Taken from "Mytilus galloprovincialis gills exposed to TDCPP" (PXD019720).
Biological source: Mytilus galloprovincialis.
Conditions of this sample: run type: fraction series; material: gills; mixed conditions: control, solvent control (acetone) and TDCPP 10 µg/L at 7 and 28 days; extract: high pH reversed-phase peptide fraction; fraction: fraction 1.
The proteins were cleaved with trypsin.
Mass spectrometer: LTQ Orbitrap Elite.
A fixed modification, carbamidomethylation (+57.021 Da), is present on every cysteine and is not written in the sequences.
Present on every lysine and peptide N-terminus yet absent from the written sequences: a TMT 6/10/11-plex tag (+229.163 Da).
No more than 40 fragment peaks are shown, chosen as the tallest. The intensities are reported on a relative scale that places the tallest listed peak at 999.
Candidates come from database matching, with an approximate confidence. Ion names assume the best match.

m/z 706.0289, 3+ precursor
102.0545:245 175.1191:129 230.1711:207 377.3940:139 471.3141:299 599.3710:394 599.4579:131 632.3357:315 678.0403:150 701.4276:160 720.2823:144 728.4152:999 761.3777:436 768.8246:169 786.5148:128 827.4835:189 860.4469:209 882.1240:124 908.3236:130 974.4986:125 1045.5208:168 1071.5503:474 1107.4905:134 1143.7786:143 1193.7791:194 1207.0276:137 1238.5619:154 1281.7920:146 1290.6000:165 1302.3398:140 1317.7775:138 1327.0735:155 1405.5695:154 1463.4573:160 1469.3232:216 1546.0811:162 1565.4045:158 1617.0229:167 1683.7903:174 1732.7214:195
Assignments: {"Imm-E": 102.0545, "y1": 175.1191, "intact tag": 230.1711, "b2": 471.3141, "b3": 599.3710, "y5": 632.3357, "b4": 728.4152, "y6": 761.3777, "b5": 827.4835, "y7": 860.4469, "y8": 974.4986, "y9": 1045.5208, "b7": 1071.5503}
Putative peptide: LQQEVEDANVELESQR
Estimated probability: 0.99
Molecular formula: C85[13C]4H147N24[15N]O34 | Theoretical neutral mass: 2115.0647 Da | Mass error: +0.1 ppm | Explained intensity: 50% | Bonds covered: 10 of 15 | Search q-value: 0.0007 | Protein: Myosin heavy chain (MGAL_10B062845, A0A8B6EPW8) | Position in protein: 950-965 | Stretches of unproven order: L1-Q2, E6-D7, L12-Q15